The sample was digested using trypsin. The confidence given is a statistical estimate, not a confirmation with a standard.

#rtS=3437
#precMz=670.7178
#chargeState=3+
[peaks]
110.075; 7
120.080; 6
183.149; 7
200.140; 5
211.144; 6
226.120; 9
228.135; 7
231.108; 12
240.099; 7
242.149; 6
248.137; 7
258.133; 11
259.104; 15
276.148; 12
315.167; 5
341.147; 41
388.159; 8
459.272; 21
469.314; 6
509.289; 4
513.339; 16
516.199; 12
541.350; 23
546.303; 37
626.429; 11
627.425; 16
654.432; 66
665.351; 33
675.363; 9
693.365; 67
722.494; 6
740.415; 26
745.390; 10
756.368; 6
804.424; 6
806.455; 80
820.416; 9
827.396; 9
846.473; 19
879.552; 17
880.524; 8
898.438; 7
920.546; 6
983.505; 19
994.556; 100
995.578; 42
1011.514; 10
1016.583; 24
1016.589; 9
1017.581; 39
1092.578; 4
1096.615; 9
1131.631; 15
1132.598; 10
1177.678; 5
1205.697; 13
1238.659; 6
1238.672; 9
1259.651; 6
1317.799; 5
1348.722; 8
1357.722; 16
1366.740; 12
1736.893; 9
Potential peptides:
1. GRLTIIPQDPILFSGNLR	0.99
PTMs: none | Molecular formula: C91H152N26O25 | Mass error: -5.3 ppm | Intensity explained: 53% | Bond coverage: 9 of 17 | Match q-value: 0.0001 | Precursor neutral mass: 2009.132 Da | Residues the ladder does not order: G1-I5, P10-I11, G15-R18
Fragment ions: y(4) at 459.27, y(5) at 546.30, y(6) at 693.37, y(7) at 806.46, y(9) at 1016.59, y(10) at 1131.63, y(11) at 1259.65, b(5) at 541.35, b(6) at 654.43, b(8) at 879.55, b(9) at 994.56, b(12) at 1317.80, y(6)-H2O at 675.36, a(6) at 626.43, int IP-CO at 183.15, int NL-CO at 200.14, int IP at 211.14, int PQ at 226.12, int NL at 228.14, int SGN at 259.10, int PQD at 341.15, Imm-F at 120.08